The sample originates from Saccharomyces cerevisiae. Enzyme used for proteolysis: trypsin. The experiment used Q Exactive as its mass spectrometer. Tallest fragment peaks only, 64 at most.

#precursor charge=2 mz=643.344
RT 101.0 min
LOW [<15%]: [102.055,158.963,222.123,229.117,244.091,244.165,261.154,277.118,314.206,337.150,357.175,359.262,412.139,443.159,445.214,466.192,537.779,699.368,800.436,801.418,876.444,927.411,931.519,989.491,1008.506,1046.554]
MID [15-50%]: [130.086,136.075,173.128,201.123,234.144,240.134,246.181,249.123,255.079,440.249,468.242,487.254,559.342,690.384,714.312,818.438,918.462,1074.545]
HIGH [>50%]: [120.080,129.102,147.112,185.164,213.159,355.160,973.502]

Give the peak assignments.
y1 147.112
y2 246.181
y3 359.262
y5 559.342
y6 690.384
y7 818.438
y8 931.519
y9 1046.554
b2 240.134
b3 355.160
b4 468.242
b8 927.411
y1-H2O 129.102
y1-NH3 130.086
y7-H2O 800.436
y7-NH3 801.418
b2-H2O 222.123
b3-H2O 337.150
a4 440.249
internal DLQ 357.175
Imm-E 102.055

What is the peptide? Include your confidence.
(-17.03)-QKDLQMAELVK
Estimated probability: 0.99
Other candidates: none close

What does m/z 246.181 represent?
The annotation at m/z 246.181 is y2, which stands for the last 2 residues (VK), charge 1+.

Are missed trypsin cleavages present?
Yes, 1; the enzyme did not cut after K2.